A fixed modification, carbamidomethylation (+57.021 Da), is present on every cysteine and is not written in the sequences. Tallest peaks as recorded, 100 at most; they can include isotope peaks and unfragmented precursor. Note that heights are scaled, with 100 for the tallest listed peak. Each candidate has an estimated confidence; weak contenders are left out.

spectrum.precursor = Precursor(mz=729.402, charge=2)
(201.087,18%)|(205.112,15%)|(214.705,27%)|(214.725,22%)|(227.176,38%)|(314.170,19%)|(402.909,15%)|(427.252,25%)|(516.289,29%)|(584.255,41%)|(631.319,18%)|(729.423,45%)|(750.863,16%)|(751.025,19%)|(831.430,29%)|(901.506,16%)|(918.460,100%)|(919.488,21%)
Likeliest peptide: LLEAISSLDGK(ac)NR (secure, 99%)
Cleavages seen: 6 of 12
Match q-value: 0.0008
Organism: Homo sapiens
Measured neutral mass: 1456.789 Da
Stretches of unproven order: E3-A4, S7-L8, G10-R13
Labelled peaks:
201.09  int. EA
227.18  b2+
314.17  int. LEA
427.25  b4+
516.29  y4+
631.32  y5+
831.43  y7+
918.46  y8+

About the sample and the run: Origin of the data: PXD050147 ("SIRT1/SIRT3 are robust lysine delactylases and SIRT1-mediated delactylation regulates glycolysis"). The material is from Homo sapiens. HepG2 cell lysates were digested in solution with trypsin. Peptides were enriched with pan anti-Kla or pan anti-Kac antibody beads in NETN buffer, eluted with 0.1% TFA, and analysed label-free on a Q Exactive HF. Experimental condition: strain: HepG2; material: cells; health: hepatoblastoma; genotype: wild type; extract: lysine acetylation peptide enrichment (pan anti-Kac). The digestion used trypsin. MS2 spectra: HCD, acquired on Q Exactive HF.